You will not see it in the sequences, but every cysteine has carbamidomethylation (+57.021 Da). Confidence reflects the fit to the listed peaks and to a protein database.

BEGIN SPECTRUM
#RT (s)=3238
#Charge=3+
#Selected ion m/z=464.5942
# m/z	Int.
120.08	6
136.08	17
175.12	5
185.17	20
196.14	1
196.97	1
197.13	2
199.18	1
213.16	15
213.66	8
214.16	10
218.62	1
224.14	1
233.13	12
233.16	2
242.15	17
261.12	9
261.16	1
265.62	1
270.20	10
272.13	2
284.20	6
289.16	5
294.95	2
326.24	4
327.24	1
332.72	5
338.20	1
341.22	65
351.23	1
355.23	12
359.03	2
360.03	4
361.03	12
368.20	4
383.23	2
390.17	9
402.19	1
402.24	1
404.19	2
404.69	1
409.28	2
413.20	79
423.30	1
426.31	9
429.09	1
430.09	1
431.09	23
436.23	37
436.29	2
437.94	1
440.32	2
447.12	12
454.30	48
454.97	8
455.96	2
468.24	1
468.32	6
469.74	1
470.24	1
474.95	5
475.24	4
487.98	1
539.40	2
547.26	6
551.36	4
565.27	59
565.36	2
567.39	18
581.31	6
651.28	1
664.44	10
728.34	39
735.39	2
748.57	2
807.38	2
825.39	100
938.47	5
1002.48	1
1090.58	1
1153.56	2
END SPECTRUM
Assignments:
175.12: y(1) +R
289.16: y(2) +N
436.23: y(3) +F
218.62: y(3)++
565.27: y(4) +E
728.34: y(5) +Y
825.39: y(6) +P
413.20: y(6)++
938.47: y(7) +I
469.74: y(7)++
213.16: b(2) +VL
341.22: b(3) +Q
454.30: b(4) +I
567.39: b(5) +I
664.44: b(6) +P
272.13: y(2)-NH3
547.26: y(4)-H2O
807.38: y(6)-H2O
404.19: y(6)-H2O++
581.31: y(9)-H2O++
436.29: b(4)-H2O
185.17: a(2)
426.31: a(4)
539.40: a(5)
214.16: LQ-CO internal
233.13: PY-CO internal
242.15: LQ internal
261.12: PY internal
355.23: LQI internal
390.17: PYE internal
468.32: LQII internal
651.28: PYEFN internal
120.08: immonium F
136.08: immonium Y
470.24: y(7)++ isotope
Match: VLQIIPYEFNR
Certainty: almost certain
Modified residues: none
Chemical formula: C66H102N16O17
Monoisotopic mass: 1390.7609 Da
Precursor error: -0.1 ppm
Source protein: Receptor-type tyrosine-protein phosphatase alpha (PTPRA, P18433)
Protein's organism: Homo sapiens
Precursor neutral mass: 1390.761 Da
Residues whose order the peaks leave open: V1-L2

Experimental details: The material is from Homo sapiens. Enzymatic digestion was performed using trypsin. Fragmentation was carried out by HCD.